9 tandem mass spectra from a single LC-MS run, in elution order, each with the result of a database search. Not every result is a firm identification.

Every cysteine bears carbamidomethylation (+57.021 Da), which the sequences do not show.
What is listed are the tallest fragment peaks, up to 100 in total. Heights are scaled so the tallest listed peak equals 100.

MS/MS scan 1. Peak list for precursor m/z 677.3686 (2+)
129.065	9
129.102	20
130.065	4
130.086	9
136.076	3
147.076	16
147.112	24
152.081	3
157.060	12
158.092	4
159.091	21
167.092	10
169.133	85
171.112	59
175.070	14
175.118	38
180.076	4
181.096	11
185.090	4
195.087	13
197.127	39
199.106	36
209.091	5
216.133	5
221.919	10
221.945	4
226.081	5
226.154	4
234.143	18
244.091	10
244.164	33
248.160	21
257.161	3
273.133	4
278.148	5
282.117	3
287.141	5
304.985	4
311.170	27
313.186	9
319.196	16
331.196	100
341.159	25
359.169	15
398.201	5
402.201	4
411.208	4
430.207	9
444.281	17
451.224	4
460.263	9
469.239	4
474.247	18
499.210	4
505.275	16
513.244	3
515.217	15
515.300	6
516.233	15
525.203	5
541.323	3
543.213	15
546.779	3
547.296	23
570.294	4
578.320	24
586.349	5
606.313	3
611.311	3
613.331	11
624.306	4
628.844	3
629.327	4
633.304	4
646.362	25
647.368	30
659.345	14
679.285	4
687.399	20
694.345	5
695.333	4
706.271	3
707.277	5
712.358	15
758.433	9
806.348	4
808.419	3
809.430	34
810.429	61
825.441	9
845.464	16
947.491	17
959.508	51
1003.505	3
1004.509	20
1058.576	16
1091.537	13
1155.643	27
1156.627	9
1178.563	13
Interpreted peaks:
* 147.112 = y1
* 234.143 = y2
* 331.196 = y3
* 444.281 = y4
* 586.349 = y6
* 687.399 = y7
* 758.433 = y8
* 845.464 = y9
* 959.508 = y10
* 1058.576 = y11
* 1155.643 = y12
* 578.320 = y12^2+
* 628.844 = y13^2+
* 199.106 = b2
* 129.102 = y1-H2O
* 130.086 = y1-NH3
* 216.133 = y2-H2O
* 313.186 = y3-H2O
* 181.096 = b2-H2O
* 278.148 = b3-H2O
* 171.112 = a2
* 311.170 = int PVN
* 398.201 = int PVNS
* 469.239 = int PVNSA
Best candidate: PTPVNSATAALPSK, high, 99%
Modified residues: none; Intensity explained: 36%

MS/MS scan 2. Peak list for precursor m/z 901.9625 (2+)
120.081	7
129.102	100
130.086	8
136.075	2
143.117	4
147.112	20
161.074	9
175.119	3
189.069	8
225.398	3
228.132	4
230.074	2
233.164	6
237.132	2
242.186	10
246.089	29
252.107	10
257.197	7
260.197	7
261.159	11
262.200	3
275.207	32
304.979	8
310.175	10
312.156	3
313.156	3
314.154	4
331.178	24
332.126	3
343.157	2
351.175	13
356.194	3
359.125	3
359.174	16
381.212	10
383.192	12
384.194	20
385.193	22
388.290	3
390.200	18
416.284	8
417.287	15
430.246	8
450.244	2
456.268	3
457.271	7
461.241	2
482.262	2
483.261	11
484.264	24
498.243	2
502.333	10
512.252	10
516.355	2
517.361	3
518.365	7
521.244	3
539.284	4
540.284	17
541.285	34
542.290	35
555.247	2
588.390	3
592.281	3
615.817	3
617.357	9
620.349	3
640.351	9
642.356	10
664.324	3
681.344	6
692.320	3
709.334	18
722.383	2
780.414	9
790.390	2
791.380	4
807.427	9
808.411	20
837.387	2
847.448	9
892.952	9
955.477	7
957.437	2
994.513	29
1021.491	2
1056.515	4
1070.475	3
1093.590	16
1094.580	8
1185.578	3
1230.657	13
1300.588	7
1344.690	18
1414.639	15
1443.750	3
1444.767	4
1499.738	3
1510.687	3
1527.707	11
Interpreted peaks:
* 147.112 = y1
* 275.207 = y2
* 388.290 = y3
* 502.333 = y4
* 617.357 = y5
* 847.448 = y7
* 994.513 = y8
* 1093.590 = y9
* 1230.657 = y10
* 615.817 = y10^2+
* 1344.690 = y11
* 1443.750 = y12
* 722.383 = y12^2+
* 807.427 = y14^2+
* 189.069 = b2
* 246.089 = b3
* 359.174 = b4
* 709.334 = b7
* 808.411 = b8
* 955.477 = b9
* 1056.515 = b10
* 1185.578 = b11
* 1300.588 = b12
* 1414.639 = b13
* 1527.707 = b14
* 129.102 = y1-H2O
* 130.086 = y1-NH3
* 257.197 = y2-H2O
* 664.324 = y11-NH3^2+
* 692.320 = b7-NH3
* 790.390 = b8-H2O
* 791.380 = b8-NH3
* 1510.687 = b14-NH3
* 161.074 = a2
* 331.178 = a4
* 681.344 = a7
* 780.414 = a8
* 892.952 = precursor-NH3^2+
* 343.157 = int DNL
* 351.175 = int VNH
* 450.244 = int VNHV
* 498.243 = int NHVF
* 120.081 = imm. F
Best candidate: GMGLVNHVFTEDNLKK isolated at M+1, high, 99%
Modified residues: none; Intensity explained: 55%

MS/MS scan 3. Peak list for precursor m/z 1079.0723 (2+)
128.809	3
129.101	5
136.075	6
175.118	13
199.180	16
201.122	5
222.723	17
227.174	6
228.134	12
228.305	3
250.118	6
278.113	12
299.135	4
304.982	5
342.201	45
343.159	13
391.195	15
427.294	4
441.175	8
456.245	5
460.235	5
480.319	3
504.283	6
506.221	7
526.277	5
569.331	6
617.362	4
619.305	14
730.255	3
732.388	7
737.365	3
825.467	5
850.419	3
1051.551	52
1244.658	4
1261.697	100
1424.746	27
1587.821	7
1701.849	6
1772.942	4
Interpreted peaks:
* 175.118 = y1
* 504.283 = y4
* 617.362 = y5
* 825.467 = y7
* 1051.551 = y9
* 526.277 = y9^2+
* 1261.697 = y11
* 1424.746 = y12
* 1587.821 = y13
* 1701.849 = y14
* 227.174 = b2
* 342.201 = b3
* 569.331 = b5
* 732.388 = b6
* 1244.658 = y11-NH3
* 199.180 = a2
* 201.122 = int LS
* 228.134 = int IN
* 250.118 = int NY-CO
* 278.113 = int NY
* 343.159 = int DIN
* 391.195 = int INY
* 441.175 = int NYY
* 456.245 = int IDIN
* 506.221 = int DINY
* 136.075 = imm. Y
Best candidate: IIDINYYPIPEAHLSNKR isolated at M+1, high, 99%
Modified residues: none; Intensity explained: 84%

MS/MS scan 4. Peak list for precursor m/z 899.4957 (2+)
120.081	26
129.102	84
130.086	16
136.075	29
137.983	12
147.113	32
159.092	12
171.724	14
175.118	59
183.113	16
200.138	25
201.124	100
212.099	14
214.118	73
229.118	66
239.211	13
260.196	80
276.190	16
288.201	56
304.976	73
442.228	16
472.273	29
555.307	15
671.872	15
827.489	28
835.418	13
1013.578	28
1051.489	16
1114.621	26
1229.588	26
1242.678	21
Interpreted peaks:
* 147.113 = y1
* 260.196 = y2
* 472.273 = y4
* 827.489 = y7
* 1013.578 = y8
* 1114.621 = y9
* 1242.678 = y10
* 229.118 = b2
* 442.228 = b4
* 555.307 = b5
* 129.102 = y1-H2O
* 130.086 = y1-NH3
* 201.124 = a2
* 214.118 = int VN
* 159.092 = imm. W
Best candidate: EVVNIQTWINKPDIK isolated at M+1, high, 99%
Modified residues: none; Intensity explained: 60%

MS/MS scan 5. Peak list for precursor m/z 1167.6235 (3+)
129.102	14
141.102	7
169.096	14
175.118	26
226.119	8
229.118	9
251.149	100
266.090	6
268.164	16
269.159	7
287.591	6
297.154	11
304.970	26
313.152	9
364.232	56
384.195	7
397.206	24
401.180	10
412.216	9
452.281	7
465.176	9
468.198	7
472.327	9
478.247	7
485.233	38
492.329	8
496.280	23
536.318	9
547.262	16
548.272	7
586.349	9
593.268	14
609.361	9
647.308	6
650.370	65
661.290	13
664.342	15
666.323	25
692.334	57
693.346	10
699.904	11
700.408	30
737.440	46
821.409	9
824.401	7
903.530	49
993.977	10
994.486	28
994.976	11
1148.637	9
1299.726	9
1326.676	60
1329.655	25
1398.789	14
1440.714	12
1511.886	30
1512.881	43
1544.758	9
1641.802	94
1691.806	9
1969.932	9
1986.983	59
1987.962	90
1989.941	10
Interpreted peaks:
* 175.118 = y1
* 472.327 = y4
* 737.440 = y6
* 1326.676 = y11
* 1440.714 = y12
* 1986.983 = y18
* 993.977 = y18^2+
* 251.149 = b2
* 364.232 = b3
* 492.329 = b4
* 903.530 = b8
* 452.281 = b8^2+
* 536.318 = b10^2+
* 1299.726 = b12
* 650.370 = b12^2+
* 1398.789 = b13
* 699.904 = b13^2+
* 1511.886 = b14
* 1969.932 = y18-NH3
* 141.102 = int PA-CO
* 169.096 = int PA
* 226.119 = int PAG
* 229.118 = int VE
* 268.164 = int VPA
* 297.154 = int PAGA
* 313.152 = int PSQ
* 397.206 = int PAVE
* 412.216 = int PSQV
* 609.361 = int PAVEVI
* 700.408 = b13^2+ isotope
* 994.486 = y18^2+ isotope
* 1512.881 = b14 isotope
Best candidate: LHIKPSQVPAVEVIPAGASYNPTFEDHQALLR isolated at M+3, fairly high, 90%
Modified residues: none; Intensity explained: 57%

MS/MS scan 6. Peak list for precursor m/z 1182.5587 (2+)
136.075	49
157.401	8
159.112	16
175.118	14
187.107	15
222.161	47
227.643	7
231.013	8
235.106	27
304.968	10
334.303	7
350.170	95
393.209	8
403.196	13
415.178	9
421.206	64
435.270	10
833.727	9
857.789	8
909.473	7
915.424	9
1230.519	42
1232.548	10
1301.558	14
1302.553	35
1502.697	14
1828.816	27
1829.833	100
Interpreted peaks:
* 175.118 = y1
* 1230.519 = y9
* 1301.558 = y10
* 1828.816 = y15
* 187.107 = b2
* 350.170 = b3
* 421.206 = b4
* 403.196 = b4-H2O
* 159.112 = a2
* 393.209 = a4
* 235.106 = int YA
* 415.178 = int PTES
* 136.075 = imm. Y
* 1302.553 = y10 isotope
* 1829.833 = y15 isotope
Best candidate: SVYALPTESIAPFHTCYYSR isolated at M+2, fairly high, 90%
Modified residues: only the fixed ones; Intensity explained: 77%

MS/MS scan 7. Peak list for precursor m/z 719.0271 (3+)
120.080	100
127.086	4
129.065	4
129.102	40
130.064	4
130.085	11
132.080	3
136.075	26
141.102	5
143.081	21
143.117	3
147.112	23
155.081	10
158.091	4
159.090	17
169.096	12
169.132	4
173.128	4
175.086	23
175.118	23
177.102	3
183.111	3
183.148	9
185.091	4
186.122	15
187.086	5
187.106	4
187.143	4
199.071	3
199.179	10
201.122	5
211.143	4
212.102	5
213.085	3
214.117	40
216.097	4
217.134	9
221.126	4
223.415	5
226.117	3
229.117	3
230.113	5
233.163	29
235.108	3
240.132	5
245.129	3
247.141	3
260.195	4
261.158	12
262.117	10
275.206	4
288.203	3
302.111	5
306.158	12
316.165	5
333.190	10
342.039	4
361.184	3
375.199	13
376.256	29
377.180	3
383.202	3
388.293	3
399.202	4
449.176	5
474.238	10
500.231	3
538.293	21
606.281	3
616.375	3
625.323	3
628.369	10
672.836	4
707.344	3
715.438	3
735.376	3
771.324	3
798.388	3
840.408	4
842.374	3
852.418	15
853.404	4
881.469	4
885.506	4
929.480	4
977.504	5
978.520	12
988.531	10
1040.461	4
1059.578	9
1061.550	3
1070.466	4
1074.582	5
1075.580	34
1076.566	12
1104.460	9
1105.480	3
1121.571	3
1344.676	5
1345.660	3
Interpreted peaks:
* 147.112 = y1
* 275.206 = y2
* 388.293 = y3
* 1061.550 = y8
* 1344.676 = y11
* 672.836 = y11^2+
* 840.408 = y14^2+
* 261.158 = b2
* 375.199 = b3
* 977.504 = b9
* 129.102 = y1-H2O
* 130.085 = y1-NH3
* 233.163 = a2
* 316.165 = int FPA
* 361.184 = int FNV
* 120.080 = imm. F
* 159.090 = imm. W
Best candidate: IFNVMGFPADKDWEDIKK isolated at M+2, fairly high, 90%
Modified residues: none; Intensity explained: 31%

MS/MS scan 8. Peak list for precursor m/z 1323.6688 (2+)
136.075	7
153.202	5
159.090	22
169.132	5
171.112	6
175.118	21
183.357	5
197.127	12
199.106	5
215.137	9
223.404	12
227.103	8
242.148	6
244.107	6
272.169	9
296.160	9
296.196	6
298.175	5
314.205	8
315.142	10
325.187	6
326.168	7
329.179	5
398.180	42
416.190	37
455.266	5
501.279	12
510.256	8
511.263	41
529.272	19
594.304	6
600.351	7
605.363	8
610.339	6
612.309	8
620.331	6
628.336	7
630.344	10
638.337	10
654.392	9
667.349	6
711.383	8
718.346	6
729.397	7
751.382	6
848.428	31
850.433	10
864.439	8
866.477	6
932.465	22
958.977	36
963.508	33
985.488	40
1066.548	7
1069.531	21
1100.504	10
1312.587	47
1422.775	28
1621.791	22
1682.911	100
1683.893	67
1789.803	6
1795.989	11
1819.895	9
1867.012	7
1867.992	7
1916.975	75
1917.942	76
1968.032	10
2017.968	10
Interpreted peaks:
* 751.382 = y6
* 848.428 = y7
* 985.488 = y8
* 1100.504 = y9
* 1312.587 = y11
* 1621.791 = y14
* 1819.895 = y16
* 958.977 = y17^2+
* 2017.968 = y18
* 315.142 = b3
* 416.190 = b4
* 529.272 = b5
* 628.336 = b6
* 729.397 = b7
* 398.180 = b4-H2O
* 511.263 = b5-H2O
* 610.339 = b6-H2O
* 711.383 = b7-H2O
* 501.279 = a5
* 169.132 = int PV-CO
* 171.112 = int TP-CO
* 197.127 = int PV
* 199.106 = int TP
* 215.137 = int TI
* 244.107 = int GW
* 296.160 = int TPP
* 296.196 = int TIV-H2O
* 298.175 = int VTP
* 314.205 = int TIV
* 326.168 = int IPD
* 605.363 = int PPTPVI
* 159.090 = imm. W
Best candidate: AGWTIVTPPTPVIPDDHPLWMSSK isolated at M+1, high, 99%
Modified residues: none; Intensity explained: 43%

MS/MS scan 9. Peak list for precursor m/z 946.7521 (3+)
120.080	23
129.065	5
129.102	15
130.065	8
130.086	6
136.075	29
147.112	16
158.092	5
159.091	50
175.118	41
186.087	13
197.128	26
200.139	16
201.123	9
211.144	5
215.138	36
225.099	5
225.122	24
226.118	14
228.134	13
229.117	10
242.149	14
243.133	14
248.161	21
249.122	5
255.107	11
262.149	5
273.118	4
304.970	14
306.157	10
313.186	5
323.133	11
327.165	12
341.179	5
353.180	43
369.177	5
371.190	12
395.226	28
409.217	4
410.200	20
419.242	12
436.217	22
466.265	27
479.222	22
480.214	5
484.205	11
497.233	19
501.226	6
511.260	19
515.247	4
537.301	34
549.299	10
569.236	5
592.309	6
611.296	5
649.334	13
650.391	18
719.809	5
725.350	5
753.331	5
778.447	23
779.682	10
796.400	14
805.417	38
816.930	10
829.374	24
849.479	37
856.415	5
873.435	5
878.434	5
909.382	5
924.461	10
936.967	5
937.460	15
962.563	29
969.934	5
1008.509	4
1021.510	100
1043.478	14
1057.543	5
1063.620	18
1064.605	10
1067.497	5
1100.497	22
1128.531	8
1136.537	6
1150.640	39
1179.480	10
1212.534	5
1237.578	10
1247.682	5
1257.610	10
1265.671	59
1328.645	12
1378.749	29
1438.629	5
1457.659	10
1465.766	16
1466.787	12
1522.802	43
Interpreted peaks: -
Best candidate: no reliable match

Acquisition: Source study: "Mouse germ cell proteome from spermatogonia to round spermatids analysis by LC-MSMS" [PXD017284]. Material from Mus musculus was analysed. Conditions of this sample: material: male germ cells; fraction: fraction 4. The enzyme used for digestion was trypsin. Recorded with HCD fragmentation (instrument: Q Exactive HF).